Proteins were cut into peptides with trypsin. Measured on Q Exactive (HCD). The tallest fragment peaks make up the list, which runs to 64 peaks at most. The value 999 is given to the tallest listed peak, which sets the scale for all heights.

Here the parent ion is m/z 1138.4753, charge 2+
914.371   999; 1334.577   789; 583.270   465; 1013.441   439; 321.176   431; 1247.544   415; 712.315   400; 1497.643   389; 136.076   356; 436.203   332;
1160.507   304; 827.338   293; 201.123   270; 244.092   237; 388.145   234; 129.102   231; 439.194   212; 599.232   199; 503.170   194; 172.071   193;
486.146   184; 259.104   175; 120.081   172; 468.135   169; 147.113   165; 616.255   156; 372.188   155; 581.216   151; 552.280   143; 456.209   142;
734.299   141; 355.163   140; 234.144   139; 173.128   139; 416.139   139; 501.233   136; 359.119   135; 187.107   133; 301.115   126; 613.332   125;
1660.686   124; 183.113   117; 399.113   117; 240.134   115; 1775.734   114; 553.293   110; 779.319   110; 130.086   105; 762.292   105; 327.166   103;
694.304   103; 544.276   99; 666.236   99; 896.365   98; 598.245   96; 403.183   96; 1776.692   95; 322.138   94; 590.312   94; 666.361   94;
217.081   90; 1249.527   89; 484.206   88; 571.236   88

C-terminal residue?
Residue: lysine (K).

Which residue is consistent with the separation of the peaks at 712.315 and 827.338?
A difference of 115.023 is observed; it matches aspartate (D), residue mass 115.027.

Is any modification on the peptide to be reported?
None to report.

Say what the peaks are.
147.113 y1
234.144 y2
321.176 y3
436.203 y4
583.270 y5
712.315 y6
827.338 y7
914.371 y8
1013.441 y9
1160.507 y10
1247.544 y11
1334.577 y12
1497.643 y13
1660.686 y14
1775.734 y15
201.123 b2
372.188 b4
501.233 b5
616.255 b6
779.319 b7
129.102 y1-H2O
130.086 y1-NH3
694.304 y6-H2O
896.365 y8-H2O
183.113 b2-H2O
240.134 b3-H2O
355.163 b4-NH3
484.206 b5-NH3
598.245 b6-H2O
599.232 b6-NH3
762.292 b7-NH3
173.128 a2
172.071 internal GN
187.107 internal VS
244.092 internal NE
259.104 internal SGN
301.115 internal GNE
322.138 internal SSF
359.119 internal NED
388.145 internal SGNE
416.139 internal GNED
120.081 Imm-F
136.076 Imm-Y

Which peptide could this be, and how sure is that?
LSGNEDYYSSFVSDEFDSSK
Est. probability: 0.99

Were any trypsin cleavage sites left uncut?
Zero missed sites.